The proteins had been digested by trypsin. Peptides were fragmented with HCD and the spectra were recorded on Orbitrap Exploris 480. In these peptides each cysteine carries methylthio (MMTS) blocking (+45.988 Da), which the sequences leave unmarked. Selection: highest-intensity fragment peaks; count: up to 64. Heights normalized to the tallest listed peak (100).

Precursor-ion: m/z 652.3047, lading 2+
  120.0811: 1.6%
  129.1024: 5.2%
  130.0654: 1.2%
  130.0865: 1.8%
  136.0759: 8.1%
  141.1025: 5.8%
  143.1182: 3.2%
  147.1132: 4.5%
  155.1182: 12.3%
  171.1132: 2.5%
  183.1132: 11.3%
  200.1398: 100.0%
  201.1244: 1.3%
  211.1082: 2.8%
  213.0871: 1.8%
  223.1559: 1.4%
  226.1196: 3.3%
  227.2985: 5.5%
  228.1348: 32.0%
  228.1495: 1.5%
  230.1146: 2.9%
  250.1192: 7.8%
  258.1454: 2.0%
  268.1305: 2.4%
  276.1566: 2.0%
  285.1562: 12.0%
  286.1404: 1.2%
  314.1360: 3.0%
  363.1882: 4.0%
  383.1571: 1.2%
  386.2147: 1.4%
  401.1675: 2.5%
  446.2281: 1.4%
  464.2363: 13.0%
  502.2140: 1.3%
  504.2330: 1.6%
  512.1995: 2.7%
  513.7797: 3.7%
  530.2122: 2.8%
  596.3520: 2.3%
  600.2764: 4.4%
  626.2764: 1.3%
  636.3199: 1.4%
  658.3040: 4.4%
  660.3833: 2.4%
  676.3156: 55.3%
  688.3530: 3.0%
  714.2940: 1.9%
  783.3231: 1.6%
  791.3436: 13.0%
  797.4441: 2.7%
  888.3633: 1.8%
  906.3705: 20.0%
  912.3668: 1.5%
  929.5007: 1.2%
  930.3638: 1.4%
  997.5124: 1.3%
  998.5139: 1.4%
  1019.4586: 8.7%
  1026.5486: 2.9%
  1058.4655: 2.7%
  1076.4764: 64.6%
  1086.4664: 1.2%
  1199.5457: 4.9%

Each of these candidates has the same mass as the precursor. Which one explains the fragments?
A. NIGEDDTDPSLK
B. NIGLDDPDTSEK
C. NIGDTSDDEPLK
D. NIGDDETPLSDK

Pick B, NIGLDDPDTSEK.

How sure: 0.99
What each peak is: y1-H2O = 129.1024 | y1-NH3 = 130.0865 | IG-CO internal = 143.1182 | y1 = 147.1132 | IG internal = 171.1132 | a2 = 200.1398 | b2-NH3 = 211.1082 | DP internal = 213.0871 | b2 = 228.1348 | y2-H2O = 258.1454 | b3-NH3 = 268.1305 | y2 = 276.1566 | b3 = 285.1562 | GLD internal = 286.1404 | PDT internal = 314.1360 | y3 = 363.1882 | GLDD internal = 401.1675 | y4-H2O = 446.2281 | y4 = 464.2363 | PDTSE internal = 530.2122 | y6-H2O = 658.3040 | y6 = 676.3156 | y7 = 791.3436 | y8-H2O = 888.3633 | y8 = 906.3705 | y9 = 1019.4586 | y10-H2O = 1058.4655 | y10 = 1076.4764